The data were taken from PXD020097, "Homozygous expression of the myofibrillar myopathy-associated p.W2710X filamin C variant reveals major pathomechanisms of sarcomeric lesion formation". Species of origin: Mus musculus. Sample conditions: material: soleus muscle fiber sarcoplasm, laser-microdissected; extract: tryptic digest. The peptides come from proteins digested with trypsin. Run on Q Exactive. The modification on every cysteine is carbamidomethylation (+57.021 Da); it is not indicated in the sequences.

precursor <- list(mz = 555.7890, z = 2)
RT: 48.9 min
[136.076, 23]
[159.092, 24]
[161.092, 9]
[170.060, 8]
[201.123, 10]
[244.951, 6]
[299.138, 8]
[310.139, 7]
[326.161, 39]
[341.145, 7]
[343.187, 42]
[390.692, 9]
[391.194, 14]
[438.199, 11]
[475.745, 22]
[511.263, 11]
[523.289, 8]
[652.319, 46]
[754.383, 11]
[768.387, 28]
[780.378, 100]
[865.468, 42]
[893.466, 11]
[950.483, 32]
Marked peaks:
immonium W	159.092
y2	161.092
PPD internal	310.139
b2-NH3	326.161
PDQ internal	341.145
b2	343.187
b6++	390.692
PPDQ internal	438.199
b8++	475.745
b9++	511.263
b5	652.319
y8	768.387
b6	780.378
a7	865.468
b7	893.466
b8	950.483
Proposed peptides: {"WRPPDQIGAA": "firm"}
Mods: none; Chemical formula: C50H75N15O14; Error: +1.5 ppm; Matched intensity: 83%; Bonds covered: 6 of 9; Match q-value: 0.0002; Source protein: Myosin-binding protein C, slow-type (Mybpc1, A0A571BEN1); Location: 725-734; Taxon: Mus musculus; Measured neutral mass: 1109.563 Da; Cleavage: one end was not made by the enzyme; Stretches of unproven order: W1-R2, P3-D5